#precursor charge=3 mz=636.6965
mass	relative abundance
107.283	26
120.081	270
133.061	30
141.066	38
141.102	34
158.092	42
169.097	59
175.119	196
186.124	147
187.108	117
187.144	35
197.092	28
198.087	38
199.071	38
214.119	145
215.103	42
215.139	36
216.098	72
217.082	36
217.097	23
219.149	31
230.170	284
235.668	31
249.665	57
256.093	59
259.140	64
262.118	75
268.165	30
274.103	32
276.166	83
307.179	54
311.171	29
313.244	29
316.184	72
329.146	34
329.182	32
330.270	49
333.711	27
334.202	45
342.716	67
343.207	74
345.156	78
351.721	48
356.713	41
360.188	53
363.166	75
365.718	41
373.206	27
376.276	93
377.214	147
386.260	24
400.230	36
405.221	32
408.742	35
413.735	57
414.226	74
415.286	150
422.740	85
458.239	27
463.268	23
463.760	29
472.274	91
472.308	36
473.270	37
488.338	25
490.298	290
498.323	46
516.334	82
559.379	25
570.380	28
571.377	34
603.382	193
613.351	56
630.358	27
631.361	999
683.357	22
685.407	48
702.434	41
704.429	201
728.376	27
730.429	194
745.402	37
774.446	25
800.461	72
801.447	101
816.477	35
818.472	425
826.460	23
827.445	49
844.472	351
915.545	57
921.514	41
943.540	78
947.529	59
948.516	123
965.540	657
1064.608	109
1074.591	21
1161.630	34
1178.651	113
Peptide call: K(+229.16)GTDVNVFNTILTTR
Conf.: high, 90%
Other candidates: (+229.16)-KGTDVNVFNTILTTR (very low, 10%)
Molecular formula: C81[13C]4H143N22[15N]O26
Mass error: -0.1 ppm
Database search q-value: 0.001
Protein's organism: Rattus norvegicus
Neutral mass: 1907.068 Da
Residues whose order the peaks leave open: K1-G2
Fragment ions under the best match: F immonium at 120.081; y1-NH3 at 158.092; y1 at 175.119; VN-CO internal at 186.124; DV-CO internal at 187.108; TI-CO internal at 187.144; NT-H2O internal at 198.087; TD-H2O internal at 199.071; VN internal at 214.119; DV internal at 215.103; TI internal at 215.139; NT internal at 216.098; TD internal at 217.082; intact tag at 230.170; b3-H2O(2+) at 249.665; GTD-H2O internal at 256.093; y2-NH3 at 259.140; FN internal at 262.118; GTD internal at 274.103; y2 at 276.166; b4-H2O(2+) at 307.179; NTI-H2O internal at 311.171; b4(2+) at 316.184; DVN internal at 329.146; NTI internal at 329.182; a1 at 330.270; FNT-H2O internal at 345.156; b5-H2O(2+) at 356.713; y3-NH3 at 360.188; FNT internal at 363.166; b5(2+) at 365.718; y3 at 377.214; b6-H2O(2+) at 413.735; b6-NH3(2+) at 414.226; b2 at 415.286; b6(2+) at 422.740; b7-H2O(2+) at 463.268; b7-NH3(2+) at 463.760; b7(2+) at 472.274; y4-NH3 at 473.270; a3 at 488.338; y4 at 490.298; b3-H2O at 498.323; b3 at 516.334; y5 at 603.382; b4-H2O at 613.351; y11-H2O(2+) at 630.358; b4 at 631.361; a5 at 702.434; y6 at 704.429; b5 at 730.429; y7-H2O at 800.461; y7-NH3 at 801.447; a6 at 816.477; y7 at 818.472; b6-H2O at 826.460; b6-NH3 at 827.445; b6 at 844.472; a7 at 915.545; b7 at 943.540; y8-H2O at 947.529; y8-NH3 at 948.516; y8 at 965.540; y9 at 1064.608; y10-NH3 at 1161.630; y10 at 1178.651

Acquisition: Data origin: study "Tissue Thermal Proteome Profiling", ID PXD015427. Sample from Rattus norvegicus. Thermal proteome profiling is applied to tissues from animals dosed with the histone deacetylase inhibitor panobinostat, and to whole blood, to map proteome-wide thermal stability and organ-specific target and off-target engagement. Samples heated across a temperature range are multiplexed with TMT10 labels, so each run holds several temperature points. The digest was prepared with trypsin. Fragment spectra were generated by HCD and measured on Q Exactive.